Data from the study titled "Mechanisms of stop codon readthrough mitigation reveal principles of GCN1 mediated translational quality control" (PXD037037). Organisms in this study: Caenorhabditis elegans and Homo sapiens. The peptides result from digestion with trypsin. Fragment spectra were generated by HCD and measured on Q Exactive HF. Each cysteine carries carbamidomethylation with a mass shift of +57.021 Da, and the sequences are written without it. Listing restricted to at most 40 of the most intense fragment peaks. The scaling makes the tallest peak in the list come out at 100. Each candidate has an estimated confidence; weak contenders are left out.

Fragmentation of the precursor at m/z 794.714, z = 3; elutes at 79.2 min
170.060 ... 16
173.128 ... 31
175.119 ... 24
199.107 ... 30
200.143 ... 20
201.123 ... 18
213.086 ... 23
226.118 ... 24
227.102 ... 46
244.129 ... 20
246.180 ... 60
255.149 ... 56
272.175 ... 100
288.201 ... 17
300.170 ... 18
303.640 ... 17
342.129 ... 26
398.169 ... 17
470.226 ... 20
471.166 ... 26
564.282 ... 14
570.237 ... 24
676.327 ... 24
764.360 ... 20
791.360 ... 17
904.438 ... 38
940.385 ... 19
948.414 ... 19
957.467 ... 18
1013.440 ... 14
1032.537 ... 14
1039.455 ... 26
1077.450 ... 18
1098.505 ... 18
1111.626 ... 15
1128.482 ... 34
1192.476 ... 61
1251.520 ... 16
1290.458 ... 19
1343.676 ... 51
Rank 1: KDPEPEDEVPDVKLDWEDVK
Match probability: 0.99
Other candidates: none in contention
Elemental formula: C105H160N24O39
Calculated mass: 2381.1275 Da
From protein: Small ribosomal subunit protein uS5m (MRPS5, P82675)
Position in protein: 393-412
Species: Homo sapiens
Precursor neutral mass: 2381.120 Da
Stretches of unproven order: K1-D2, P3-E4, P5-E8, P10-V12, W16-D18, V19-K20
Marked peaks: 246.180 y2; 676.327 y5; 791.360 y6; 904.438 y7; 1032.537 y8; 1343.676 y11; 244.129 b2; 470.226 b4; 940.385 b8; 1039.455 b9; 226.118 b2-H2O; 227.102 b2-NH3; 342.129 internal DPE; 570.237 internal PEDEV